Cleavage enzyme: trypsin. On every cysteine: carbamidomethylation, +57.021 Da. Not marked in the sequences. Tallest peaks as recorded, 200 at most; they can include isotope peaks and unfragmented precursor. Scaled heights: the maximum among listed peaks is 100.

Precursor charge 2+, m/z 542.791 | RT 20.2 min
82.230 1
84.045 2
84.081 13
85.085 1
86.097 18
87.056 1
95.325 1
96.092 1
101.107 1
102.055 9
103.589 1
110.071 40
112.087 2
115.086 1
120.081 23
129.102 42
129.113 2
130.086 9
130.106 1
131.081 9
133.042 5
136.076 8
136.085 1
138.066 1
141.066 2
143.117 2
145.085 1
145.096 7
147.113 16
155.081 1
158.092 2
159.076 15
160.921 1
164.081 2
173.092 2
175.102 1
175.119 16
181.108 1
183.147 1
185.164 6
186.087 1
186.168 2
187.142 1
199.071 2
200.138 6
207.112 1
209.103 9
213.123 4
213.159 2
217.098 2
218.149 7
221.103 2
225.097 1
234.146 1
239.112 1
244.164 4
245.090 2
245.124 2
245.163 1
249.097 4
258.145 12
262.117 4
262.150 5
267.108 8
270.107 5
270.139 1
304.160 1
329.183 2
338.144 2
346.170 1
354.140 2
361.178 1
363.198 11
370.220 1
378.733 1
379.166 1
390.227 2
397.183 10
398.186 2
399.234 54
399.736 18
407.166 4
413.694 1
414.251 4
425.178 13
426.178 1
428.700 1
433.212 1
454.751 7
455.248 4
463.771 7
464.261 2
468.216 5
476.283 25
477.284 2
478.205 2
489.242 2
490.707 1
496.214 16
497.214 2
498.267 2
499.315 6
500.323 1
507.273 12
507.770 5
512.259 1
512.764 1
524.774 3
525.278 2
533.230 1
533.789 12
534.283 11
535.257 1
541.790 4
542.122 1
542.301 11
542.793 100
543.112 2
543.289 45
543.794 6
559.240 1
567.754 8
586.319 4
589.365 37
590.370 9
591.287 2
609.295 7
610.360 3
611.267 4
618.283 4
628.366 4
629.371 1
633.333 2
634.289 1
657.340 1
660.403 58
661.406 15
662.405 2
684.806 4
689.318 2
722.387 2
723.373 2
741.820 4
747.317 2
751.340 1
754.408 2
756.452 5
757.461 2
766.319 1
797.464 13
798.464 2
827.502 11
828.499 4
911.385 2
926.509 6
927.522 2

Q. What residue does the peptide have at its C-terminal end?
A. R, that is, arginine.

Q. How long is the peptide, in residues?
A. The peptide is 10 residues long.

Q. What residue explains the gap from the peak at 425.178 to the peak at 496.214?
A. Observed difference: 71.036. Matching residue: alanine (A). Residue mass: 71.037.

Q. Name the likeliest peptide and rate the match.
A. ASEHAILTSR
Assignment confidence: confident, 99%
Also possible: none in contention

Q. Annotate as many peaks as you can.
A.
542.793,p^2
660.403,y6
399.234,y7^2
110.071,H immonium
589.365,y5
476.283,y4
86.097,L/I immonium
399.736,y7^2 M+1
175.119,y1
496.214,b5
661.406,y6 M+1
159.076,b2
797.464,y7
425.178,b4
507.273,y9^2
533.789,p-18^2
363.198,y3
397.183,a4
131.081,a2
209.103,int(HA)
590.370,y5 M+1
102.055,E immonium
267.108,int(EH)
609.295,b6
454.751,y8-18^2
926.509,y8
468.216,a5
270.107,b3-18
262.150,y2
507.770,y9^2 M+1
249.097,int(EH-18)
407.166,b4-18
390.227,y7-18^2
141.066,b2-18
338.144,int(EHA)
158.092,y1-17
722.387,b7
354.140,int(SEH)
798.464,y7 M+1
477.284,y4 M+1
498.267,y9-18^2
129.113,R immonium
84.045,E-18 immonium
497.214,b5 M+1
112.087,R-17 immonium
245.124,y2-17
478.205,b5-18
398.186,a4 M+1
591.287,b6-18
662.405,y6 M+2
239.112,int(EH-28)
426.178,b4 M+1
346.170,y3-17
181.108,int(HA-28)

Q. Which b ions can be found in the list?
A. b2, b4, b5, b6 and b7.

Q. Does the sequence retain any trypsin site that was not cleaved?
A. Missed sites: 0.

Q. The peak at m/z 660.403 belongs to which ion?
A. That's y6 at m/z 660.403, in other words the last 6 residues (AILTSR), charge 1+.

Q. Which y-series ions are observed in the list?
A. y1, y2, y3, y4, y5, y6, y7, y8 and y9.